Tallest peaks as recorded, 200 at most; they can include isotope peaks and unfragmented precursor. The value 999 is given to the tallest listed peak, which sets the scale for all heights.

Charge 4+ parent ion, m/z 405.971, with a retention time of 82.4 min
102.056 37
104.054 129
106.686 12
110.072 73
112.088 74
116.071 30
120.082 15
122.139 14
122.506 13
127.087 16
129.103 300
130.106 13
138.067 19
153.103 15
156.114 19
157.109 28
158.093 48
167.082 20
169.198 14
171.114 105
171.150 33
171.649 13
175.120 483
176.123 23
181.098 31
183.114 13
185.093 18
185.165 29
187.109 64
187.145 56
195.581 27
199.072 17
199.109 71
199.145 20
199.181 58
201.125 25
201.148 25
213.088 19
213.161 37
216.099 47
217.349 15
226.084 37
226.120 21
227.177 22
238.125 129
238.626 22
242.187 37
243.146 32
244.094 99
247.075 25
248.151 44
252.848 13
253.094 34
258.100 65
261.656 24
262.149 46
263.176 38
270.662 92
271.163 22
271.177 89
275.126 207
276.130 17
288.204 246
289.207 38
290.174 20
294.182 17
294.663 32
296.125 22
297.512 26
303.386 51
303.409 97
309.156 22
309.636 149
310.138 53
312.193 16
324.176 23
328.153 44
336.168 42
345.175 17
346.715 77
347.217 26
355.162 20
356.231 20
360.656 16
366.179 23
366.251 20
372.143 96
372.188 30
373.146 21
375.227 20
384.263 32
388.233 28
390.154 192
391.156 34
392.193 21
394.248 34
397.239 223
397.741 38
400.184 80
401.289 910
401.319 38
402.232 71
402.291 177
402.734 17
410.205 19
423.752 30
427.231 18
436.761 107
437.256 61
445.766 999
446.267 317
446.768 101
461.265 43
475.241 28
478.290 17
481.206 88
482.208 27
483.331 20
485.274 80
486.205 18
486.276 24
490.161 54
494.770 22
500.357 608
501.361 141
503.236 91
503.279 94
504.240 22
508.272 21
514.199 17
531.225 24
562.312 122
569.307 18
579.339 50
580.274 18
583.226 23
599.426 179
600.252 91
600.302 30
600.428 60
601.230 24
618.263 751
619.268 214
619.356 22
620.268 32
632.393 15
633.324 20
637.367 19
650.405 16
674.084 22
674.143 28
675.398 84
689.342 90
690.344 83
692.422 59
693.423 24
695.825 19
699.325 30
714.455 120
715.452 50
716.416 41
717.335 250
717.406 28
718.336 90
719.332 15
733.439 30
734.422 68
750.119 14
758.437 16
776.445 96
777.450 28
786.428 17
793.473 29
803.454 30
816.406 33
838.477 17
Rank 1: IKNEMDPTLTFRR, confident, 99%
Modified residues: none; Bond coverage: 10 of 12; Order taken from the database: I1-K2, F11-R12
Explained peaks: 175.120 -> y1, 478.290 -> y3, 579.339 -> y4, 290.174 -> y4^2, 692.422 -> y5, 346.715 -> y5^2, 793.473 -> y6, 397.239 -> y6^2, 445.766 -> y7^2, 297.512 -> y7^3, 503.279 -> y8^2, 633.324 -> y10^2, 242.187 -> b2, 356.231 -> b3, 485.274 -> b4, 366.179 -> b6^2, 157.109 -> y1-18, 158.093 -> y1-17, 461.265 -> y3-17, 562.312 -> y4-17, 675.398 -> y5-17, 776.445 -> y6-17, 388.233 -> y6-18^2, 436.761 -> y7-18^2, 437.256 -> y7-17^2, 494.770 -> y8-17^2, 294.182 -> int. PTL-18, 312.193 -> int. PTL, 372.188 -> int. KNE, 490.161 -> int. NEMD, 716.416 -> int. PTLTFR, 102.056 -> imm E, 104.054 -> imm M, 112.088 -> imm R-17, 120.082 -> imm F, 176.123 -> y1 isotope, 347.217 -> y5^2 isotope, 397.741 -> y6^2 isotope, 446.267 -> y7^2 isotope, 446.768 -> y7^2 2nd isotope, 486.276 -> b4 isotope, 693.423 -> y5 isotope, 777.450 -> y6-17 isotope
Apparently also in the isolation window: HHDIDVVLIR/3 at m/z 406.23, with 275.126 -> b2, 288.204 -> y2, 390.154 -> b3, 401.289 -> y3, 500.357 -> y4, 503.236 -> b4, 599.426 -> y5, 618.263 -> b5, 714.455 -> y6, 717.335 -> b6, 816.406 -> b7

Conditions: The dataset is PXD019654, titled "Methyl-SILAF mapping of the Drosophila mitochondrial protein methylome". Sample species: Drosophila melanogaster. Protein cleavage by trypsin. Fragment ions were generated by HCD.